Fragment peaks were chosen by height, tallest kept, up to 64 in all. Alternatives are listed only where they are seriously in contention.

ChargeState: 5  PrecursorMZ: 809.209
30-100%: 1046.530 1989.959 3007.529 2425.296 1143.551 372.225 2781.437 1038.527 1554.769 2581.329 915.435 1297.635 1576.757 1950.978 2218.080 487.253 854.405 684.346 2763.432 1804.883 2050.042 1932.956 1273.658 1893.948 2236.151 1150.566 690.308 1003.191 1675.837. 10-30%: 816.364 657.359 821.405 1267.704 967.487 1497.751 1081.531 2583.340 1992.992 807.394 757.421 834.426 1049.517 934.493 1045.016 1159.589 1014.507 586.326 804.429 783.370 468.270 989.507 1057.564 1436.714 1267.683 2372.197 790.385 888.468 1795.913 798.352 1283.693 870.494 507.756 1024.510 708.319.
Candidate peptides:
#1 SYGAEVTVVEPEPTPLHSVVGPELGSLFTDLHSEHGVR (confidence 0.99)
Modified residues: none | Formula: C180H277N47O59 | Calculated mass: 4041.0120 Da | Organism: Streptomyces rimosus | Measured neutral mass: 4041.009 Da
Fragment assignments:
y(4) 468.27
y(6) 684.35
b(7)-H2O 690.31
b(7) 708.32
b(8) 807.39
y(7) 821.41
y(15)^2 834.43
y(8) 934.49
y(18)-NH3^2 967.49
y(28)^3 1003.19
b(20)^2 1046.53
y(9) 1049.52
y(10) 1150.57
y(11) 1297.64
y(13) 1497.75
y(14) 1554.77
b(18) 1893.95
y(18)-H2O 1932.96
y(18) 1950.98
b(19) 1992.99
y(19) 2050.04
y(21) 2236.15
y(24) 2583.34
y(26)-H2O 2763.43
y(26) 2781.44
y(28) 3007.53

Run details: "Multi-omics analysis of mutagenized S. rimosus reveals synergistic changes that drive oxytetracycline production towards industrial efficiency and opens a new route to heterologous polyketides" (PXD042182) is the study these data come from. Sampled organism(s): Streptomyces rimosus subsp. rimosus. Experimental condition: material: cells. Protease for the digest: trypsin. The mass spectrometer was Q Exactive HF. Fragments with a clear isotope pattern were recalculated as singly charged ions.